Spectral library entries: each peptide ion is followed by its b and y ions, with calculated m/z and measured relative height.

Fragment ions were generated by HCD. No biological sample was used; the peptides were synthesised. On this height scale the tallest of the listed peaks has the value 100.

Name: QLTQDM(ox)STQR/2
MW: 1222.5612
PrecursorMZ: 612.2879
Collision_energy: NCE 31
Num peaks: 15
175.119 23 y1
242.150 29 b2
303.178 16 y2
343.198 16 b3
404.225 19 y3
441.193 9 y7++
491.257 42 y4
491.717 19 y8++
548.259 3 y9++
638.293 45 y5
753.320 84 y6
881.378 42 y7
921.398 1 b8
982.426 100 y8
1095.510 7 y9

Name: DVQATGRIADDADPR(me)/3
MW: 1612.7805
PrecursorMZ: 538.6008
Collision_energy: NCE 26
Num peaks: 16
189.135 1 y1
215.103 22 b2
286.187 100 y2
343.161 14 b3
364.688 1 b7++
414.198 4 b4
472.251 2 y4
515.246 1 b5
550.278 8 y10++
587.278 3 y5
600.802 18 y11++
636.321 45 y12++
700.350 49 y13++
702.305 4 y6
728.369 1 b7
773.342 2 y7

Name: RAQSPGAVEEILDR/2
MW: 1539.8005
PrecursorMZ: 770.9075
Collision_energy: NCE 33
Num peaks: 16
175.119 100 y1
290.146 5 y2
443.236 16 b4
448.733 5 b9++
513.254 5 b10++
516.314 21 y4
645.357 16 y5
668.347 11 b7
767.416 16 b8
896.458 21 b9
1025.501 37 b10
1098.579 21 y10
1138.585 11 b11
1185.611 11 y11
1366.696 47 b13
1384.707 11 y13

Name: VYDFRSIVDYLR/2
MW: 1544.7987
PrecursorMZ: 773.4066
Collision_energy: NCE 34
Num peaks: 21
175.119 20 y1
263.139 3 b2
288.203 2 y2
378.166 5 b3
451.266 46 y3
511.293 2 y8++
548.277 1 b9++
566.293 3 y4
584.827 100 y9++
642.341 4 y10++
665.362 4 y5
681.336 3 b5
723.872 1 y11++
768.367 1 b6
778.446 3 y6
865.478 10 y7
881.452 3 b7
980.520 2 b8
1095.547 23 b9
1258.610 4 b10
1371.694 2 b11

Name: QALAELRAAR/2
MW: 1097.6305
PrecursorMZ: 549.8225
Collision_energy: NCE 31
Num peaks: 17
175.119 100 y1
200.103 60 b2
246.156 8 y2
293.693 42 y5++
313.187 24 b3
317.193 18 y3
384.224 10 b4
393.733 7 y7++
450.275 10 y8++
485.793 24 y9++
513.267 4 b5
586.378 11 y5
626.351 4 b6
715.421 6 y6
786.458 16 y7
899.542 5 y8
924.526 39 b9

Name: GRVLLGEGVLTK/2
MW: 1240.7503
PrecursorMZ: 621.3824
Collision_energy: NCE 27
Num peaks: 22
147.113 45 y1
214.130 5 b2
248.160 75 y2
361.245 38 y3
391.730 6 b8++
426.282 6 b4
441.264 19 b9++
497.806 10 b10++
517.334 18 y5
539.366 10 b5
548.330 26 b11++
596.388 4 b6
646.377 3 y6
703.398 20 y7
725.430 25 b7
782.452 31 b8
816.483 10 y8
881.520 93 b9
929.567 5 y9
994.604 100 b10
1028.635 12 y10
1095.652 47 b11

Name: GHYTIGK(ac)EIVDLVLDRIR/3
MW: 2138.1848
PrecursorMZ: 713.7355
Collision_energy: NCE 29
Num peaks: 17
175.119 4 y1
195.088 79 b2
222.656 14 y3++
358.151 27 b3
442.787 15 y7++
444.304 7 y3
459.199 7 b4
572.283 2 b5
606.377 2 y10++
629.304 1 b6
670.898 2 y11++
755.951 4 y12++
784.462 44 y13++
841.004 24 y14++
884.568 9 y7
891.528 66 y15++
973.060 100 y16++

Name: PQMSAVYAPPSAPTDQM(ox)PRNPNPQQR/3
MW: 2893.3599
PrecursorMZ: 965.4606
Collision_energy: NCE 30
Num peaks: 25
175.119 4 y1
226.119 73 b2
357.159 33 b3
444.191 14 b4
515.228 29 b5
528.289 4 y4
614.297 27 b6
691.341 20 y11++
739.385 6 y6
777.360 12 b7
847.905 4 y14++
848.397 22 b8
853.427 4 y7
926.940 4 y16++
945.450 4 b9
975.466 8 y17++
1023.992 100 y18++
1059.511 27 y19++
1141.043 27 y20++
1184.047 2 b22++
1190.577 8 y21++
1226.095 2 y22++
1269.611 4 y23++
1335.132 4 y24++
1381.675 4 y11

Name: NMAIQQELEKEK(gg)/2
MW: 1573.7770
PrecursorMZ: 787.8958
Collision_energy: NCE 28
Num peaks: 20
246.091 65 b2
261.156 27 y1
317.128 100 b3
390.198 14 y2
430.212 28 b4
518.293 37 y3
573.293 6 y8++
629.836 9 y9++
647.336 22 y4
665.354 13 y10++
686.329 7 b6
730.874 28 y11++
760.420 23 y5
815.372 14 b7
889.463 31 y6
1017.521 34 y7
1145.580 64 y8
1258.664 39 y9
1314.636 18 b11
1329.701 25 y10

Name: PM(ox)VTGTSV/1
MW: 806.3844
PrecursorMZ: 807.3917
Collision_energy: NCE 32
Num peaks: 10
205.118 4 y2
245.095 100 b2
344.164 60 b3
445.212 24 b4
464.235 12 y5
502.233 10 b5
563.304 9 y6
603.281 9 b6
690.313 5 b7
710.339 2 y7

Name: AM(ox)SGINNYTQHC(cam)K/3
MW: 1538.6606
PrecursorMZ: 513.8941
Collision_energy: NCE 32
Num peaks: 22
147.113 11 y1
219.080 37 b2
306.112 7 b3
307.143 55 y2
337.158 9 y5++
363.133 5 b4
418.690 9 y6++
444.202 61 y3
475.711 8 y7++
476.217 11 b5
532.733 47 y8++
572.261 30 y4
589.275 17 y9++
590.260 8 b6
617.785 27 y10++
661.301 58 y11++
673.309 100 y5
704.303 10 b7
734.819 4 y12++
836.372 40 y6
950.415 29 y7
1064.458 41 y8

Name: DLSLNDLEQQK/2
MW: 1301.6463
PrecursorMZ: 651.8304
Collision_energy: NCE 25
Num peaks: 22
147.113 10 y1
229.118 44 b2
275.171 11 y2
316.150 37 b3
403.230 15 y3
429.234 5 b4
437.717 6 y7++
494.259 7 y8++
532.273 27 y4
537.775 32 y9++
543.277 7 b5
594.317 3 y10++
645.357 18 y5
658.304 5 b6
760.384 31 y6
771.388 4 b7
874.427 100 y7
900.431 3 b8
987.511 34 y8
1028.490 3 b9
1074.543 75 y9
1156.548 3 b10

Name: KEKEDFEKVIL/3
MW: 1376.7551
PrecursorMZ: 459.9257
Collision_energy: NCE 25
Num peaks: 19
132.102 79 y1
245.186 18 y2
258.145 6 b2
315.658 25 b5++
374.734 7 y6++
389.193 4 b6++
453.714 4 b7++
472.349 7 y4
517.761 23 b8++
560.816 5 y9++
567.295 81 b9++
601.392 11 y5
623.838 100 b10++
625.337 25 y10++
630.309 8 b5
748.460 13 y6
777.378 4 b6
906.420 7 b7
1034.515 4 b8